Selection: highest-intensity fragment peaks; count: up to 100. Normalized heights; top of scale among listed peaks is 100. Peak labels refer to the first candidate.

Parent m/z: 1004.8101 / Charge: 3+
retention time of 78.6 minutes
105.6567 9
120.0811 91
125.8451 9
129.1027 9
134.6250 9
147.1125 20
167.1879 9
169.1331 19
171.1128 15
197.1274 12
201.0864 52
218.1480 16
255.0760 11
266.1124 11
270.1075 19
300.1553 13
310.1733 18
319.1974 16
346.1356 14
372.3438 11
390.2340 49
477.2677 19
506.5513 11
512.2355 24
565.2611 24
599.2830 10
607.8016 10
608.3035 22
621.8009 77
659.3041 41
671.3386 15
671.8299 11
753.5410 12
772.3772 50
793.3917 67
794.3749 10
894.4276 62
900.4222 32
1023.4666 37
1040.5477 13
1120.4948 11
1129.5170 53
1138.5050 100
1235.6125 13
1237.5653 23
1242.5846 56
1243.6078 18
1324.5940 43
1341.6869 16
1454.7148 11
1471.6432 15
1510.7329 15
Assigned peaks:
ion	m/z
y1	147.1125
y2	218.1480
y3	319.1974
y4	390.2340
y5	477.2677
y6	608.3035
y8	793.3917
y9	894.4276
y10	1023.4666
y11	1138.5050
y12	1237.5653
y13	1324.5940
b5	512.2355
b6	659.3041
b7	772.3772
b10	1129.5170
b11	1242.5846
b12	1341.6869
y1-H2O	129.1027
y11-H2O	1120.4948
GL internal	171.1128
AE internal	201.0864
EGL internal	300.1553
imm. F	120.0811
Peptide: DPEGLFLQDNIVAEFSVDETGQMSATAK [0.98]
Formula: C130H202N32O48S
Monoisotopic mass: 3011.4070 Da
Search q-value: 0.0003
From protein: Retinol-binding protein 4 (RBP4, P02753)
Protein's organism: Homo sapiens
Order not shown by the fragments: D1-L5, Q8-N10, A13-F15, G21-Q22

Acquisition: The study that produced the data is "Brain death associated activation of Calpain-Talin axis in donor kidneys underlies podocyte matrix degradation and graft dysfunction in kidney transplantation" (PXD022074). The specimen is from Homo sapiens. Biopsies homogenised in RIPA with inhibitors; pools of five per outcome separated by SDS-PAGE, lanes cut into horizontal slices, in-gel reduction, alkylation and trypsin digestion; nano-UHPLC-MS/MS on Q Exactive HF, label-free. Sample details: run type: fraction series; material: kidney cortex biopsy, pooled; fraction: gel slice 20. Proteolysis was carried out with trypsin. The instrument was Q Exactive HF.